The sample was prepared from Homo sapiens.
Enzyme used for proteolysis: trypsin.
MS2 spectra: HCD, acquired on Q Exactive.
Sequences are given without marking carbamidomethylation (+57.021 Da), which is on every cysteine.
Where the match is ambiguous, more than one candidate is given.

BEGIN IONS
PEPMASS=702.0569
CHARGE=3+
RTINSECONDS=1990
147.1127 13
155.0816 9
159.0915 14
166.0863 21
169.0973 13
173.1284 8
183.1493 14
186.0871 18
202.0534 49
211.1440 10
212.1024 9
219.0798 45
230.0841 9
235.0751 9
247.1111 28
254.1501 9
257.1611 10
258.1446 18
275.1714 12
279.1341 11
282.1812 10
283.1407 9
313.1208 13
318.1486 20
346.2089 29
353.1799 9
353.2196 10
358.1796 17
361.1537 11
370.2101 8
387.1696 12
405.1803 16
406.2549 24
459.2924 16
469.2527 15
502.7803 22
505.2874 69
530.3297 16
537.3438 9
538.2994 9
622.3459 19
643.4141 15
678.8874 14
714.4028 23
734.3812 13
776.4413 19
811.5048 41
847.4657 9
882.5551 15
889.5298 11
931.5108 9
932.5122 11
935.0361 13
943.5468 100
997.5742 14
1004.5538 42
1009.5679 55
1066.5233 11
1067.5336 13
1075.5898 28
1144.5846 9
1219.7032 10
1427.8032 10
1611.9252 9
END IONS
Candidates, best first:
1. AM[+15.9949]PNTRPPIIDAPALALAQK (99%)
Modifications: oxidation on M2 | Theoretical neutral mass: 2103.1510 Da | Error: -1.0 ppm | Share of listed intensity explained: 35% | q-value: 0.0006 | Source protein: Multifunctional protein CAD (CAD, P27708) | Location: 1502-1521 | Precursor neutral mass: 2103.149 Da | Termini: one end was not made by the enzyme | Residues the ladder does not order: A1-M2, P3-I10, D11-A12, P13-A14
Peak annotations:
  147.1127 y1
  155.0816 b2-CH4SO
  219.0798 b2
  257.1611 y2-H2O
  258.1446 y2-NH3
  275.1714 y2
  282.1812 internal-PAL
  346.2089 y3
  353.2196 internal-APAL
  406.2549 y8(2+)
  459.2924 y4
  469.2527 internal-PNTR
  530.3297 y5
  537.3438 internal-PALALA
  643.4141 y6
  811.5048 y8
  935.0361 y18-NH3(2+)
  943.5468 y18(2+)
  997.5742 y10